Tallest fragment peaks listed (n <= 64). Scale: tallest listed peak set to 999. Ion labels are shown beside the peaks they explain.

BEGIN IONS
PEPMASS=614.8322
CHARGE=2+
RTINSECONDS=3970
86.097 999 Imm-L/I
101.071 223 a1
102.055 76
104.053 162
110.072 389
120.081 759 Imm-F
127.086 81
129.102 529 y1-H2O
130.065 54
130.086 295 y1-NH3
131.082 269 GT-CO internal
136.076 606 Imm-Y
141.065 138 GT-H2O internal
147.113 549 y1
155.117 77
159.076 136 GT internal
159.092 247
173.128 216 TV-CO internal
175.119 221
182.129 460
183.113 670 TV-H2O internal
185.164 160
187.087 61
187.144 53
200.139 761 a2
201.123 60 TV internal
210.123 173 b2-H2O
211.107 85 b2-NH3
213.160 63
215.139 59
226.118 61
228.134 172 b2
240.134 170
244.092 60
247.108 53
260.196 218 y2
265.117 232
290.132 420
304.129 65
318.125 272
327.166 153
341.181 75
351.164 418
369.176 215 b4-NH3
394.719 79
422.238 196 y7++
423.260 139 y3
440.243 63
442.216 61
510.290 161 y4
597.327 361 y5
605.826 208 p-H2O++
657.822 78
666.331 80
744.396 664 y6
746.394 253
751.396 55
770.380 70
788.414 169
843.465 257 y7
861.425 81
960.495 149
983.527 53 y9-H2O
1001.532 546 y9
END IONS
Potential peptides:
1. QVGTVFSSYLK - 99%
Molecular formula: C57H89N13O17
Monoisotopic mass: 1227.6499 Da
Intensity explained: 65%
Cleavage: one end was not made by the enzyme
Order not shown by the fragments: Q1-V2, G3-T4

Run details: Sample origin: Dreissena polymorpha. The proteins had been digested by trypsin. Data were collected on Q Exactive HF.